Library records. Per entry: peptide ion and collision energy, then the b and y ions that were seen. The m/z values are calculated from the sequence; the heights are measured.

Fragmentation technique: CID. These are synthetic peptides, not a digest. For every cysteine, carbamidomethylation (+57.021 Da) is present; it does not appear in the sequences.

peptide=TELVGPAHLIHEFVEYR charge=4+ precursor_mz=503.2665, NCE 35
231.098 100 b_2
338.182 20 y_2
344.182 30 b_3
443.250 10 b_4
467.225 10 y_3
523.272 230 y_13 3+
556.295 280 y_14 3+
593.990 999 y_15 3+
637.004 30 y_16 3+
784.404 80 y_13 2+

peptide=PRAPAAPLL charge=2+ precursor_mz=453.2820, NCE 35
211.629 130 b_4 2+
245.186 20 y_2
254.161 20 b_2
325.198 20 b_3
331.193 799 b_7 2+
342.239 549 y_3
387.735 999 b_8 2+
413.276 30 y_4
493.288 50 b_5
564.325 839 b_6
581.366 20 y_6
652.403 20 y_7
774.462 140 b_8

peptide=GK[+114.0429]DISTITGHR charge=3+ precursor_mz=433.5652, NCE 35
156.593 10 y_2 2+
175.119 30 y_1
185.103 20 y_3 2+
235.627 140 y_4 2+
292.169 100 y_5 2+
300.167 50 b_2
312.178 50 y_2
342.693 50 y_6 2+
358.682 20 b_6 2+
369.199 340 y_3
386.209 110 y_7 2+
415.194 999 b_3
442.751 50 y_8 2+
465.748 100 b_8 2+
470.247 719 y_4
494.259 20 b_9 2+
500.265 260 y_9 2+
528.278 80 b_4
562.788 20 b_10 2+
583.331 110 y_5
615.310 40 b_5
621.333 30 y_10 2+
684.379 30 y_6
716.357 170 b_6
771.411 30 y_7
829.441 50 b_7

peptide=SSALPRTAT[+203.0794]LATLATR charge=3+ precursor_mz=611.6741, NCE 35
175.071 10 b_2
246.108 60 b_3
276.167 30 y_2
347.204 100 y_3
359.193 140 b_4
392.719 20 b_8 2+
460.288 50 y_4
544.783 70 b_9 2+
561.336 100 y_5
601.325 50 b_10 2+
632.373 70 y_6
636.843 60 b_11 2+
687.367 20 b_12 2+
713.394 20 b_7
737.915 999 y_12 2+
743.909 10 b_13 2+
745.457 30 y_7
779.428 10 b_14 2+
784.431 10 b_8
794.457 140 y_13 2+
829.952 290 b_15 2+

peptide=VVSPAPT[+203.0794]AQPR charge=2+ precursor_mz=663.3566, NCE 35
199.144 20 b_2
272.172 20 y_2
286.176 50 b_3
436.727 30 y_6 2+
454.266 60 b_5
471.267 10 y_4
520.772 589 y_8 2+
564.288 999 y_9 2+
872.447 110 y_6
943.484 20 y_7
1040.537 110 y_8
1054.542 10 b_9
1127.569 100 y_9

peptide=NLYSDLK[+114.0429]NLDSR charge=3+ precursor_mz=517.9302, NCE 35
175.119 10 y_1
228.134 110 b_2
245.635 20 y_4 2+
262.151 170 y_2
302.656 30 y_5 2+
377.178 200 y_3
391.198 120 b_3
423.725 90 y_6 2+
474.743 110 b_7 2+
478.230 40 b_4
480.267 310 y_7 2+
490.262 170 y_4
531.764 30 b_8 2+
537.781 80 y_8 2+
581.297 529 y_9 2+
588.306 60 b_9 2+
593.257 40 b_5
604.305 240 y_5
645.820 90 b_10 2+
662.828 999 y_10 2+
689.336 70 b_11 2+
706.341 50 b_6
719.370 100 y_11 2+
948.479 20 b_7

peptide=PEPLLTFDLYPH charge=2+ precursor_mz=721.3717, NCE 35
227.103 90 b_2
253.130 110 y_2
324.155 70 b_3
416.193 100 y_3
437.239 50 b_4
529.277 90 y_4
550.324 120 b_5
608.324 999 y_10 2+
644.304 110 y_5
651.371 90 b_6
672.845 20 y_11 2+
791.372 140 y_6
798.440 60 b_7
892.420 310 y_7
913.467 90 b_8
1005.504 160 y_8
1026.551 120 b_9
1118.588 20 y_9
1189.614 120 b_10
1215.641 549 y_10
1286.667 10 b_11

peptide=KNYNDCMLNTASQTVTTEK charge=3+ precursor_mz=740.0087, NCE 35
276.155 49 y_2
377.203 262 y_3
403.716 33 y_7 2+
447.232 65 y_8 2+
463.678 16 b_7 2+
478.251 672 y_4
482.751 33 y_9 2+
520.251 131 b_4
533.275 49 y_10 2+
577.319 328 y_5
590.296 147 y_11 2+
627.766 295 b_10 2+
635.278 65 b_5
646.838 115 y_12 2+
663.284 524 b_11 2+
678.367 377 y_6
706.800 229 b_12 2+
712.359 65 y_13 2+
770.830 180 b_13 2+
792.374 33 y_14 2+
795.309 82 b_6
806.425 279 y_7
821.353 197 b_14 2+
849.887 16 y_15 2+
870.888 393 b_15 2+
893.457 999 y_8
906.909 16 y_16 2+
921.411 442 b_16 2+
926.349 180 b_7
964.495 459 y_9
971.935 98 b_17 2+
1036.457 426 b_18 2+
1039.434 279 b_8
1045.462 33 y_18 2+
1065.542 131 y_10
1153.476 164 b_9
1179.585 147 y_11
1254.524 33 b_10
1325.561 16 b_11

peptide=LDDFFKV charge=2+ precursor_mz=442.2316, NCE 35
229.118 410 b_2
246.181 100 y_2
344.145 160 b_3
383.692 100 b_6 2+
393.250 200 y_3
491.214 60 b_4
540.318 190 y_4
638.282 190 b_5
655.345 999 y_5
766.377 210 b_6
770.372 300 y_6